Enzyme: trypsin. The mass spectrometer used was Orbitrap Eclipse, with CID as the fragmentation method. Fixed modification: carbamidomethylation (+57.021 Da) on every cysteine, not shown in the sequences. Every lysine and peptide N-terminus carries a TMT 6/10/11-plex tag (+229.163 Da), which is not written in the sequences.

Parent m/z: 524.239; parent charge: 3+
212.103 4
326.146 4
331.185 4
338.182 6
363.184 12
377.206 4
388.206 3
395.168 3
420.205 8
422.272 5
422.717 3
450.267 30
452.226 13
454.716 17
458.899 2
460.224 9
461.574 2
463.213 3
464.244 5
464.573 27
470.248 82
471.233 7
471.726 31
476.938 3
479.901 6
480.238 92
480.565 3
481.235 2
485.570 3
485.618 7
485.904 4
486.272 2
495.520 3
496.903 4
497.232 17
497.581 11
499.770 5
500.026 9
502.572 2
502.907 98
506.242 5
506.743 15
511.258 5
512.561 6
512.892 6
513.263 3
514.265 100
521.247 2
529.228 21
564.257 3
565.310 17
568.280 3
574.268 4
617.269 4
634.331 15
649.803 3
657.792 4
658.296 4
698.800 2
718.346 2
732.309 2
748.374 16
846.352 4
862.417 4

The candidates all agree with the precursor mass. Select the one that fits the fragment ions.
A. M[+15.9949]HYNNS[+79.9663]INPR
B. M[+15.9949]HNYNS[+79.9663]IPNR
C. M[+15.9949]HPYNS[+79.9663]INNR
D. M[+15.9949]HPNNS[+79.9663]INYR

M[+15.9949]HPNNS[+79.9663]INYR, candidate D. For the b and y ions, the match counts are 4 for A, 4 for B, 4 for C and 12 for D.

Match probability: 0.99
Labelled peaks: b2 at 514.27; p-CH4SO^3 at 502.91; y8-H3PO4^2 at 480.24; b2-CH4SO at 450.27; y8^2 at 529.23; b6-H3PO4^2 at 454.72; y4 at 565.31; y6-H3PO4 at 748.37; y5-H3PO4 at 634.33; y3 at 452.23; b4^2 at 363.18; b5^2 at 420.21; y2 at 338.18; b7-H3PO4^2 at 511.26; internal PNN at 326.15; y7-H3PO4 at 862.42; internal PN at 212.10; b8^2 at 617.27; y6 at 846.35; b1 at 377.21; b8-H3PO4^2 at 568.28; y5 at 732.31; a2 at 486.27; b9^2 at 698.80